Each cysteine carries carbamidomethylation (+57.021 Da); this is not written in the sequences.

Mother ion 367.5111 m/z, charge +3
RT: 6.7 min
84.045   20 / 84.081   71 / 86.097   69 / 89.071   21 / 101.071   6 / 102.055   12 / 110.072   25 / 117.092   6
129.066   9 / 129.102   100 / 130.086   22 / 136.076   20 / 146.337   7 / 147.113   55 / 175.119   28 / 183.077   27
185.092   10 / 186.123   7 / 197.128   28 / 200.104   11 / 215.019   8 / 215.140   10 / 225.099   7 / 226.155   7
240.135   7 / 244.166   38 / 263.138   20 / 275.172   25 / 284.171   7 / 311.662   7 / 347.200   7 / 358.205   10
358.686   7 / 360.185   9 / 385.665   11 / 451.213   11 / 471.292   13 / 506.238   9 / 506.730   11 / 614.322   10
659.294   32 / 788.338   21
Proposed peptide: AQIECQSHK (high)
PTMs: only the fixed ones | Formula: C44H73N15O16S | Monoisotopic mass: 1099.5080 Da | Precursor mass error: +3.1 ppm | Matched intensity: 62% | Bond coverage: 5 of 8 | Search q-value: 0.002 | From protein: Proteasome subunit alpha type (100116414, A0A7M7LJ13) | Stretches of unproven order: A1-Q2, C5-S7
Fragment assignments: 84.045 = imm(E-H2O) | 84.081 = imm(K-NH3) | 86.097 = imm(L/I) | 101.071 = imm(Q) | 102.055 = imm(E) | 110.072 = imm(H) | 129.102 = y1-H2O | 130.086 = y1-NH3 | 147.113 = y1 | 183.077 = b2-NH3 | 200.104 = b2 | 284.171 = y2 | 385.665 = y6-H2O²⁺ | 451.213 = y7²⁺ | 506.238 = y8-H2O²⁺ | 506.730 = y8-NH3²⁺ | 659.294 = y5 | 788.338 = y6

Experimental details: Sample species: Nasonia vitripennis. For digestion, trypsin was used. The peptides were measured on Q Exactive HF.